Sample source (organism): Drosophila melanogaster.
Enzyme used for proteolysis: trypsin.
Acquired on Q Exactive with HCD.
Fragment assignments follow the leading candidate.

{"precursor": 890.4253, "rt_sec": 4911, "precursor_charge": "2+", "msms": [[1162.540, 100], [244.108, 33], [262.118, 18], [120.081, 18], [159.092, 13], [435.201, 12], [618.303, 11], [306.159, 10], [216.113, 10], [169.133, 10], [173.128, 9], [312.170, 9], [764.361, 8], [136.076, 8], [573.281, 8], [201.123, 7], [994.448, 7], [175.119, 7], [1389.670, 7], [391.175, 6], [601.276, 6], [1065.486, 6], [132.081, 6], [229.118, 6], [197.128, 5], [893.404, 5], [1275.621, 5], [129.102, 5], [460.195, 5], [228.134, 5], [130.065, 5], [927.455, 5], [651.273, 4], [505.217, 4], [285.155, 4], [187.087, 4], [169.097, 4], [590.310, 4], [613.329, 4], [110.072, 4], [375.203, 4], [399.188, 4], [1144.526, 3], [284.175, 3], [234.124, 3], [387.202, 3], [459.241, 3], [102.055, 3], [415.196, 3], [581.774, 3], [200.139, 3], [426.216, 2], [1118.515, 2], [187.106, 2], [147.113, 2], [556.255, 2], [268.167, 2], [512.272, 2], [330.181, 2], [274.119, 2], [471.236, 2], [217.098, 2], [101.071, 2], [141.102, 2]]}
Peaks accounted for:
y1 175.119
y2 306.159
y3 435.201
y5 651.273
y6 764.361
y7 893.404
y8 994.448
y9 1065.486
y10 1162.540
y10 2+ 581.774
y11 1275.621
y12 1389.670
b2 244.108
b3 391.175
b4 505.217
b5 618.303
y10-H2O 1144.526
b5-NH3 601.276
a2 216.113
a5 590.310
internal PA-CO 141.102
internal PA 169.097
internal NL-CO 200.139
internal NL 228.134
internal FN-CO 234.124
internal FN 262.118
internal FNL 375.203
internal PATE 399.188
internal PATEI 512.272
imm. E 102.055
imm. F 120.081
imm. W 159.092
Peptide candidates:
- GWFNLPATEITDEMR	0.99
Elemental formula: C79H118N20O25S
Calculated monoisotopic mass: 1778.8298 Da
Mass error: +3.5 ppm
Observed mass: 1778.836 Da